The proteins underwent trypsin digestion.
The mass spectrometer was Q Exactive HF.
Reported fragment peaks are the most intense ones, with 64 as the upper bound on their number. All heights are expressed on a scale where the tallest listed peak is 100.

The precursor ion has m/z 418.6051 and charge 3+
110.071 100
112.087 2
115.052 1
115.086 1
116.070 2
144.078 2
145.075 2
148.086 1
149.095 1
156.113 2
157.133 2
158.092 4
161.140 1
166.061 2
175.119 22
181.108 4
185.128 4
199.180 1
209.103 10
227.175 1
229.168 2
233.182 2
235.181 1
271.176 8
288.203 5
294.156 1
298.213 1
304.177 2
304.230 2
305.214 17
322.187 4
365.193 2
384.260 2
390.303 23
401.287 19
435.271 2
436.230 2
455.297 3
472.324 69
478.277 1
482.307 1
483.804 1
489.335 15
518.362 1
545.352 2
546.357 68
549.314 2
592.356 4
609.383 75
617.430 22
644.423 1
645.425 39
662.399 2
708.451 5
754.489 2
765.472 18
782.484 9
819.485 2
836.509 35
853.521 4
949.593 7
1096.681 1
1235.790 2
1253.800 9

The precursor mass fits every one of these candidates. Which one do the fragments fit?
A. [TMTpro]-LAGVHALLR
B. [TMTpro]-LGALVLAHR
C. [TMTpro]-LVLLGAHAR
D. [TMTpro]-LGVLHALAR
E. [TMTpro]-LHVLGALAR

Final answer: A, [TMTpro]-LAGVHALLR. Matching b and y ions: 14 for A, 4 for B, 2 for C, 2 for D and 3 for E.

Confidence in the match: high, 99%
Peak assignments: 110.071: imm H | 609.383: y5 | 472.324: y4 | 546.357: b3 | 645.425: b4 | 836.509: y8 | 390.303: a1 | 175.119: y1 | 617.430: a4 | 401.287: y3 | 765.472: y7 | 305.214: cleaved tag | 489.335: b2 | 209.103: int. HA | 1253.800: p | 782.484: b5 | 271.176: y2-17 | 288.203: y2 | 708.451: y6 | 853.521: b6 | 158.092: y1-17 | 185.128: int. AL | 322.187: int. HAL | 181.108: int. HA-28 | 592.356: y5-17 | 455.297: y4-17 | 384.260: y3-17 | 435.271: int. HALL | 157.133: int. AL-28 | 112.087: imm R-17 | 365.193: int. AGVH | 819.485: y8-17 | 754.489: a5 | 227.175: int. LL | 518.362: a3 | 298.213: int. ALL | 199.180: int. LL-28 | 294.156: int. GVH | 483.804: b7^2